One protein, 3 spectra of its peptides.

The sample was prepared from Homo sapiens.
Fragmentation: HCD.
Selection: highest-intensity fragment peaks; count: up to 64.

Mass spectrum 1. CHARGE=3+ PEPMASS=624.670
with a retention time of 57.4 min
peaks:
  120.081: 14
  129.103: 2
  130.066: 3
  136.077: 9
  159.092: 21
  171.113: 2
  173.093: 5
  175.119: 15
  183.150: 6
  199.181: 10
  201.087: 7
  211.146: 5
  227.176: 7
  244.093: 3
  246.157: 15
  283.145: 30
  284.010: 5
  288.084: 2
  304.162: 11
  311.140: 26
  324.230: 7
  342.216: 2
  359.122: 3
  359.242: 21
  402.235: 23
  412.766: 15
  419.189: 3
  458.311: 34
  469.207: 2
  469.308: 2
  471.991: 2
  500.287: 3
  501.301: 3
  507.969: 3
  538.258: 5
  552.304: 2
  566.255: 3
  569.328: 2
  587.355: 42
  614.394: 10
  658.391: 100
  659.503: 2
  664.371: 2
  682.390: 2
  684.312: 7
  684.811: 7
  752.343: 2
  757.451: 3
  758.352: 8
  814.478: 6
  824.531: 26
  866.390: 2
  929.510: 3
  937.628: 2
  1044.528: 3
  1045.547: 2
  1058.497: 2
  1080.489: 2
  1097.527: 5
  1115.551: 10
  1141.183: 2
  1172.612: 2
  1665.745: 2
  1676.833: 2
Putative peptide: LLWSSLGADDGVAEVLAR - very strong
Annotation:
159.092,imm(W)
171.113,int. LG
173.093,int. AE-CO
175.119,y1
199.181,a2
201.087,int. AE
227.176,b2
244.093,int. GAD
246.157,y2
288.084,int. DDG
342.216,y3-NH3
359.122,int. GADD
359.242,y3
458.311,y4
500.287,b4
587.355,y5
658.391,y6
682.390,b6-H2O
757.451,y7
814.478,y8
929.510,y9
1044.528,y10
1097.527,b11-H2O
1115.551,b11
1172.612,y12

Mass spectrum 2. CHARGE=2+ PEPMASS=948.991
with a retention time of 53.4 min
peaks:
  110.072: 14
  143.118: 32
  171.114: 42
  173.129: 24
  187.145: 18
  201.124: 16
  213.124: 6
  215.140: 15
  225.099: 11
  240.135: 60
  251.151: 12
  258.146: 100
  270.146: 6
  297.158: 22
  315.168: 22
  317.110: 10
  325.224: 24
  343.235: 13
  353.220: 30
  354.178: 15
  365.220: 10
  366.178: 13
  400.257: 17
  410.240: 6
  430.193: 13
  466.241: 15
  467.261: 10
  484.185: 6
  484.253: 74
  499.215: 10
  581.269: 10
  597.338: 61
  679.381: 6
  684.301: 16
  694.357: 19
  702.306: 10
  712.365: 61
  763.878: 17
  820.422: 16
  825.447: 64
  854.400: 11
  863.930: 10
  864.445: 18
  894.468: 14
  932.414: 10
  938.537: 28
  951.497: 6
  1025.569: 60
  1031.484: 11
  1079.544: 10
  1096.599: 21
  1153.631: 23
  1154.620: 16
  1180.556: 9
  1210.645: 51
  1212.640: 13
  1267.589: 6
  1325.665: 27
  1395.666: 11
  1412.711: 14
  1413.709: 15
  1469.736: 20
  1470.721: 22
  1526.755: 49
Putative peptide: GLSLGGSDGGASILDLHSGAL - very strong
Annotation:
110.072,imm(H)
143.118,a2
171.114,b2
173.129,int. LS-CO
201.124,int. LS
225.099,int. HS
240.135,b3-H2O
251.151,int. LH
258.146,b3
315.168,int. SLGG
317.110,int. GGSD
353.220,b4-H2O
366.178,int. DLH
410.240,b5-H2O
466.241,y5-H2O
467.261,b6-H2O
484.253,y5
597.338,y6
694.357,y7-H2O
712.365,y7
763.878,y17++
820.422,y18++
825.447,y8
854.400,b11-H2O
863.930,y19++
938.537,y9
1025.569,y10
1096.599,y11
1153.631,y12
1210.645,y13
1325.665,y14
1412.711,y15
1413.709,b16
1469.736,y16
1526.755,y17

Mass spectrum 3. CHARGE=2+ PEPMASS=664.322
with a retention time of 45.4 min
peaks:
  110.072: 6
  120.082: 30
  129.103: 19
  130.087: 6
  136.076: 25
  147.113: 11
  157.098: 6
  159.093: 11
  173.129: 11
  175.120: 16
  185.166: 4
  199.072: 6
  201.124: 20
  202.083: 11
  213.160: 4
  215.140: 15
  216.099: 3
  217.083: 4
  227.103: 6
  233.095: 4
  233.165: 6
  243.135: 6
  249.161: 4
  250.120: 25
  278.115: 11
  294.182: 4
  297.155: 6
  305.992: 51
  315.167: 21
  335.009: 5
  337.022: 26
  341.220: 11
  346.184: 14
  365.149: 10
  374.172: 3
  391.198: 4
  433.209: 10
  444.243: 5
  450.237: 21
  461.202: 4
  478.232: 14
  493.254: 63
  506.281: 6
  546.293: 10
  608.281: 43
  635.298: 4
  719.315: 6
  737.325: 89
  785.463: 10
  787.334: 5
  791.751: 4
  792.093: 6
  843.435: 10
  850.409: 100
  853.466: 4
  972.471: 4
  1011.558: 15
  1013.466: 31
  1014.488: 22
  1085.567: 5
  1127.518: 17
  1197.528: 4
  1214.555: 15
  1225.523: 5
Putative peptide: LSNYLEDFGGGR - very strong
Annotation:
120.082,imm(F)
136.076,imm(Y)
173.129,a2
175.120,y1
201.124,b2
202.083,int. SN
215.140,int. LE-CO
243.135,int. LE
250.120,int. NY-CO
278.115,int. NY
297.155,b3-H2O
315.167,b3
346.184,y4
365.149,int. SNY
391.198,int. NYL
450.237,a4
461.202,b4-NH3
478.232,b4
493.254,y5
608.281,y6
719.315,y7-H2O
737.325,y7
850.409,y8
1013.466,y9
1127.518,y10
1197.528,y11-NH3
1214.555,y11

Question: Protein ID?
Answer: 2-oxoglutarate and iron-dependent oxygenase domain-containing protein 3 (OGFOD3, Q6PK18).

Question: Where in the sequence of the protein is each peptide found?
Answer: LLWSSLGADDGVAEVLAR (59-76), GLSLGGSDGGASILDLHSGAL (132-152), LSNYLEDFGGGR (247-258).

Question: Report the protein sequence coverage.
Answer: Coverage by residue: 51 of 319 (16%).